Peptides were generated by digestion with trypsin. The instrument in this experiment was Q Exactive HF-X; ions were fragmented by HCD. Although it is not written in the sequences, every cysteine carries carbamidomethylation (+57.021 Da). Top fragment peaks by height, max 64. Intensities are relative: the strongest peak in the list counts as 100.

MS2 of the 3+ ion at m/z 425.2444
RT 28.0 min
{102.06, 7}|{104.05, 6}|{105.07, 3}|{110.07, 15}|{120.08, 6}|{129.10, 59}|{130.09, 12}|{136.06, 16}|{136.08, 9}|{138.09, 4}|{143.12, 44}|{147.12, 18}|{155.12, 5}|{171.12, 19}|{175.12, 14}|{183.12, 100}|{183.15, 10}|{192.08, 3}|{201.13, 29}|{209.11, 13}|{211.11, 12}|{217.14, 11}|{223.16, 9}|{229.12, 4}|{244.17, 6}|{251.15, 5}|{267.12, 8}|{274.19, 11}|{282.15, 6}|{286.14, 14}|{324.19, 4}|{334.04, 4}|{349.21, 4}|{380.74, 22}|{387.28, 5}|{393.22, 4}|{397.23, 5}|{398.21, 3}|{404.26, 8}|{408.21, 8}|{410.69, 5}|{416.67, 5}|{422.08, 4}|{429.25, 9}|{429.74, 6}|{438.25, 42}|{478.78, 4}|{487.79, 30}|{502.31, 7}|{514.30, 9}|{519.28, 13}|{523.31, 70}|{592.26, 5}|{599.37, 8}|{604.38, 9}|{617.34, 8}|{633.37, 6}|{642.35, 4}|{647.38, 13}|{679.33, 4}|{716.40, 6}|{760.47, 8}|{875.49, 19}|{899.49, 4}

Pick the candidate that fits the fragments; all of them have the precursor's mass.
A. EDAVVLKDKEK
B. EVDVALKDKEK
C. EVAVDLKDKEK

Option C, EVAVDLKDKEK. Number of matched b and y ions: 6 for A, 8 for B and 11 for C.

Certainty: very strong
Marked peaks:
a1	102.06
y1-18	129.10
y1-17	130.09
y1	147.12
a2	201.13
b2-18	211.11
b2	229.12
b3-18	282.15
internal AVD	286.14
y5(2+)	324.19
y9(3+)	349.21
y6(2+)	380.74
y3	404.26
y7-18(2+)	429.25
y7-17(2+)	429.74
y7(2+)	438.25
y8-18(2+)	478.78
y8(2+)	487.79
y9-18(2+)	514.30
y4	519.28
y9(2+)	523.31
y5	647.38
y6	760.47
y7	875.49